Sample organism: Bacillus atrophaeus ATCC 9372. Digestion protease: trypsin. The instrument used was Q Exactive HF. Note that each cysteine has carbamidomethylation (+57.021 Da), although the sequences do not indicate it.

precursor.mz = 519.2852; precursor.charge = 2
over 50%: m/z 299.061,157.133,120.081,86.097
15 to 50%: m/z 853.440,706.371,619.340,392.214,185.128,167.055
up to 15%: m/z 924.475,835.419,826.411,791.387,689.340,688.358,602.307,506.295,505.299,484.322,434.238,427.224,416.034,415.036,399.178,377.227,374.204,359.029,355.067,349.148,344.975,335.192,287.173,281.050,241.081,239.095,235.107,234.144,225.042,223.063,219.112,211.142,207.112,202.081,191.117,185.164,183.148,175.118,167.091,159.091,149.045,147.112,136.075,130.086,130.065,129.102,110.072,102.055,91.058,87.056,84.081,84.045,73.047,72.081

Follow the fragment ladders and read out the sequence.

Since the precursor at m/z 519.2852 has charge 2+, its neutral mass is 1036.556 Da.

The y series goes from the C-terminus, and its starting value is water plus a proton (19.018):
y1 147.112: +128.094 = K
y2 234.144: +87.032 = S
y3 335.192: +101.048 = T
y4 392.214: +57.022 = G
y5 505.299: +113.085 = L/I
y6 619.340: +114.041 = N
y7 706.371: +87.031 = S
y8 853.440: +147.069 = F
y9 924.475: +71.035 = A
End of the y ladder to MH+: 113.09 = L/I

The matching sequence is LAFSNIGTSK, which has a calculated mass of 1036.555 Da. These steps cannot tell L from I.

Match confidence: almost certain, 99%
Explained peaks:
84.081 imm(K-NH3)
86.097 imm(L/I)
87.056 imm(N)
120.081 imm(F)
129.102 y1-H2O
130.086 y1-NH3
147.112 y1
157.133 a2
185.128 b2
191.117 internal-AF-CO
202.081 internal-SN
207.112 internal-FS-CO
219.112 internal-AF
234.144 y2
235.107 internal-FS
335.192 y3
349.148 internal-FSN
374.204 y4-H2O
392.214 y4
427.224 y8^2
505.299 y5
602.307 y6-NH3
619.340 y6
688.358 y7-H2O
689.340 y7-NH3
706.371 y7
853.440 y8
924.475 y9